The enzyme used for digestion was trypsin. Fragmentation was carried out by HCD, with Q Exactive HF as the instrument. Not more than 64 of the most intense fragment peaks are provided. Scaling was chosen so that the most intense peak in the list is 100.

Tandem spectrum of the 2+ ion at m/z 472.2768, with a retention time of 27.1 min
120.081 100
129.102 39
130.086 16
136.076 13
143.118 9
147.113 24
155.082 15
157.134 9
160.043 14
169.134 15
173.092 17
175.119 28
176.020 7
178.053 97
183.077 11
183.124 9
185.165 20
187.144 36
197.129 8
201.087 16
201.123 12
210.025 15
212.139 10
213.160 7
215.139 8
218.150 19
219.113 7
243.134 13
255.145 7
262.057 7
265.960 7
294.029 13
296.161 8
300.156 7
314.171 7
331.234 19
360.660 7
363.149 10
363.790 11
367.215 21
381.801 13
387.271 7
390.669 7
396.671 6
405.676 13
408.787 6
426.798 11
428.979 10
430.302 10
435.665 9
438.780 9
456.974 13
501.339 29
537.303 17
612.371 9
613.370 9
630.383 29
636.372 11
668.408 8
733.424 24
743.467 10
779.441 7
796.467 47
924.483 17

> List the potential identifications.
EALEAVLAK (near certain)

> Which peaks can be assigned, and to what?
129.102 is y1-18, 130.086 is y1-17, 147.113 is y1, 173.092 is a2, 183.077 is b2-18, 201.087 is b2, 201.123 is y2-17, 218.150 is y2, 296.161 is b3-18, 300.156 is EAV internal, 314.171 is b3, 331.234 is y3, 430.302 is y4, 501.339 is y5, 612.371 is y6-18, 630.383 is y6, 743.467 is y7

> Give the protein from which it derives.
L-fucose kinase (FCSK, Q8N0W3), residues 1041 to 1049.

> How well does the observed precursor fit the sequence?
m/z (calc) = 472.2766; error = +0.5 ppm.

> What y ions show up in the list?
y1, y2, y3, y4, y5, y6 and y7.